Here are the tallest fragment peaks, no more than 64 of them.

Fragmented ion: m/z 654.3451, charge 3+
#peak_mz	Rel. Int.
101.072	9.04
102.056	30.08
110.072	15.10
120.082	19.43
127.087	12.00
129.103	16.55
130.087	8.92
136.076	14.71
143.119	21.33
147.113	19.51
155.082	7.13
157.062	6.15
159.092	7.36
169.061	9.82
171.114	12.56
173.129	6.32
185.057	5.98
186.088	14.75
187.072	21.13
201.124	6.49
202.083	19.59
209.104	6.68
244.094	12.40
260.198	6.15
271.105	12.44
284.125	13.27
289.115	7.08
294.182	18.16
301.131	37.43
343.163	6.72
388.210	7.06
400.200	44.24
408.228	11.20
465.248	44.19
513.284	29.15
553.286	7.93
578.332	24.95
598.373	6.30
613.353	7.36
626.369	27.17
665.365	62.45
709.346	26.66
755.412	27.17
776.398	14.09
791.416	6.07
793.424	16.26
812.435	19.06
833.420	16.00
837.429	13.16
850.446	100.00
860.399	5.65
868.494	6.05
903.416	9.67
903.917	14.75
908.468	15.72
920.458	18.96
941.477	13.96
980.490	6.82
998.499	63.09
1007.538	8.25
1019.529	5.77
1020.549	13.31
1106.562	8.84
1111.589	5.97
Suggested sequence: YHVLLEGEGLGQSLGNFK
ID confidence: 99%
Close rivals: none found
PTMs: none
Molecular formula: C89H137N23O27
Calculated monoisotopic mass: 1960.0054 Da
Bond coverage: 16 of 17
Observed mass: 1960.013 Da
Order taken from the database: Y1-H2
Peak labels: y1 = 147.113, y2 = 294.182, y3 = 408.228, y4 = 465.248, y5 = 578.332, y6 = 665.365, y7 = 793.424, y8 = 850.446, y10 = 1020.549, b2 = 301.131, b3 = 400.200, b4 = 513.284, b5 = 626.369, b6 = 755.412, b7 = 812.435, b8 = 941.477, b9 = 998.499, b10 = 1111.589, y1-H2O = 129.103, y1-NH3 = 130.087, y7-NH3 = 776.398, y7-H2O²⁺ = 388.210, y8-NH3 = 833.420, b9-H2O = 980.490, a5 = 598.373, internal GL-CO = 143.119, internal EG-H2O = 169.061, internal GL = 171.114, internal SL-CO = 173.129, internal GQ = 186.088, internal EG = 187.072, internal SL = 201.124, internal GEG = 244.094, imm(Q) = 101.072, imm(E) = 102.056, imm(H) = 110.072, imm(F) = 120.082, imm(Y) = 136.076

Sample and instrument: The specimen is from Homo sapiens. Sample conditions: material: saliva; clinical group: healthy; fraction: 8. Frag. method: HCD.